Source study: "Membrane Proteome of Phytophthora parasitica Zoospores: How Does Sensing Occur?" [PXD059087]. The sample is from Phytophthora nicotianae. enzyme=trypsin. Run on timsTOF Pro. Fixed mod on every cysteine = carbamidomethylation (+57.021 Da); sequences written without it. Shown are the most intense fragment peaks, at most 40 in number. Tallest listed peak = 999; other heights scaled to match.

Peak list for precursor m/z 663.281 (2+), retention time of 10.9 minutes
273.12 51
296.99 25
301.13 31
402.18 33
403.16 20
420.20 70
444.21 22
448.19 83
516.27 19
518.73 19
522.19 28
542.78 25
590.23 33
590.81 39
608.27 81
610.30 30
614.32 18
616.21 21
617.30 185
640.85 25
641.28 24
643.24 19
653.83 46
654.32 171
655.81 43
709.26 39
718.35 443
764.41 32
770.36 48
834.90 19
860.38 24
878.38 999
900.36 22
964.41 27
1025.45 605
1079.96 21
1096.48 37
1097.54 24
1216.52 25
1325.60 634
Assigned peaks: y8 878.38; y9 1025.45; y7 718.35; y6 617.30; b5 448.19; b7 709.26; y10 1096.48; y8-H2O 860.38
Top candidate: GGDAFCTDNAAAR
Estimated probability: 90%
Modified residues: only the fixed ones; Formula: C52H80N18O21S; Share of listed intensity explained: 58%; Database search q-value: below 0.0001; Residues the ladder does not order: G1-D3, D8-R13